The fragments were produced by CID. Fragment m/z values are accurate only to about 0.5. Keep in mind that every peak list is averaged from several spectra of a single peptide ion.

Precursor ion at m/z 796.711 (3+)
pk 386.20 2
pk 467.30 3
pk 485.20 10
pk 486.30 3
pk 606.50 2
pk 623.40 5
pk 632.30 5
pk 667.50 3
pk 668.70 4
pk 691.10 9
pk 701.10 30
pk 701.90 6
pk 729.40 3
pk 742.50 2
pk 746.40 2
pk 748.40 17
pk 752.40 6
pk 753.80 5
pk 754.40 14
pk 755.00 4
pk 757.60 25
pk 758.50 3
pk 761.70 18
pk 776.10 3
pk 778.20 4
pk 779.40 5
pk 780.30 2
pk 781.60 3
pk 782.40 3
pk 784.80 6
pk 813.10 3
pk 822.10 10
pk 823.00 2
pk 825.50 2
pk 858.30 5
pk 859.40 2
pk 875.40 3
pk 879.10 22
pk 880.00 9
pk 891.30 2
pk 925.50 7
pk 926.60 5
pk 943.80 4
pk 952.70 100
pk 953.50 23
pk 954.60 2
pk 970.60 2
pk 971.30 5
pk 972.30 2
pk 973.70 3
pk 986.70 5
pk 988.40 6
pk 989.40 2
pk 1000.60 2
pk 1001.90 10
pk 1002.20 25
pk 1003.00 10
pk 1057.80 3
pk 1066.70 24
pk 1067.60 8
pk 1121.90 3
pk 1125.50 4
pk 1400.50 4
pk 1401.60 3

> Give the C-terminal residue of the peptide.
Lysine, K.

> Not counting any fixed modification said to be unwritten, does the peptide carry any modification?
Yep: carbamidomethylation on C11.

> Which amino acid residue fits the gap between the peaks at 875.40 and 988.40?
They sit 113.00 apart, and that matches leucine or isoleucine (L/I) (residue mass 113.08).

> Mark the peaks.
952.70 -> y(15)^2; 701.10 -> y(11)^2; 1002.20 -> y(16)^2; 757.60 -> y(12)^2; 1066.70 -> y(17)^2; 879.10 -> y(14)^2; 754.40 -> y(18)^3; 822.10 -> y(13)^2; 485.20 -> b(5); 988.40 -> b(9); 752.40 -> y(6); 632.30 -> b(6); 858.30 -> b(8)-NH3; 1400.50 -> y(11); 1125.50 -> y(9)-H2O; 467.30 -> b(5)-H2O; 875.40 -> b(8); 729.40 -> b(7)-NH3; 486.30 -> b(5) 13C; 1401.60 -> y(11) 13C; 989.40 -> b(9) 13C; 386.20 -> b(4); 746.40 -> b(7); 1000.60 -> b(17)^2; 859.40 -> b(8)-NH3 13C

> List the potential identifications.
GAQEVFNELPC[Carbamidomethyl]EYVEPHELK (0.99)

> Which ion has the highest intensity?
m/z 952.70 = y(15)^2; the last 15 residues (FNELPCEYVEPHELK), charge 2+.

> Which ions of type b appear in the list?
b4, b5, b6, b7, b8, b9 and b17.

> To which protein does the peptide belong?
Alpha-aminoadipic semialdehyde synthase, mitochondrial (Aass, A2VCW9), residues 230 to 249.

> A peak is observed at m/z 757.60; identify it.
The peak at m/z 757.60 is the ion y(12)^2, which here means the last 12 residues (LPCEYVEPHELK), charge 2+.